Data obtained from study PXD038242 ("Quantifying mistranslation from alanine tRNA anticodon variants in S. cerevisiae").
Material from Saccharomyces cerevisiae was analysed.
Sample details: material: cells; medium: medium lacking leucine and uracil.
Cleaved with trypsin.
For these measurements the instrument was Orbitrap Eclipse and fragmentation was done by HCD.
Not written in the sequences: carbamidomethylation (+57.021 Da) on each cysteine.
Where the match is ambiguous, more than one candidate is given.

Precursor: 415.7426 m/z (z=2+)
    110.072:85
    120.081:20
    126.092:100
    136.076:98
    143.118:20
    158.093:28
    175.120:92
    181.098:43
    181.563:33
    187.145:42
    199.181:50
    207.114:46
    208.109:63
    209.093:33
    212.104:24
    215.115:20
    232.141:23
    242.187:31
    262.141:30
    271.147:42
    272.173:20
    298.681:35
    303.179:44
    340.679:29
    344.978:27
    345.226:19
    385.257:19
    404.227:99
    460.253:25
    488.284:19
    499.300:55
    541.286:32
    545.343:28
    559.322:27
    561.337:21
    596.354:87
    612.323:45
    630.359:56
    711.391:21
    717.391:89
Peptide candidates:
* ISAAEALR (prob. 99%)
Molecular formula: C35H63N11O12 | Precursor error: +5.9 ppm | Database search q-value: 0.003 | Organism: Saccharomyces cerevisiae | Precursor neutral mass: 829.471 Da | Order not fixed by the main ion series: E5-L7
Fragment assignments:
    110.072:85 [unknown]
    120.081:20 [unknown]
    126.092:100 [unknown]
    136.076:98 [unknown]
    143.118:20 [unknown]
    158.093:28 [y1-NH3]
    175.120:92 [y1]
    181.098:43 [unknown]
    181.563:33 [unknown]
    187.145:42 [unknown]
    199.181:50 [unknown]
    207.114:46 [unknown]
    208.109:63 [unknown]
    209.093:33 [unknown]
    212.104:24 [unknown]
    215.115:20 [unknown]
    232.141:23 [unknown]
    242.187:31 [unknown]
    262.141:30 [unknown]
    271.147:42 [unknown]
    272.173:20 [unknown]
    298.681:35 [unknown]
    303.179:44 [unknown]
    340.679:29 [unknown]
    344.978:27 [unknown]
    345.226:19 [unknown]
    385.257:19 [unknown]
    404.227:99 [unknown]
    460.253:25 [unknown]
    488.284:19 [y4]
    499.300:55 [unknown]
    541.286:32 [unknown]
    545.343:28 [unknown]
    559.322:27 [y5]
    561.337:21 [unknown]
    596.354:87 [unknown]
    612.323:45 [unknown]
    630.359:56 [y6]
    711.391:21 [unknown]
    717.391:89 [y7]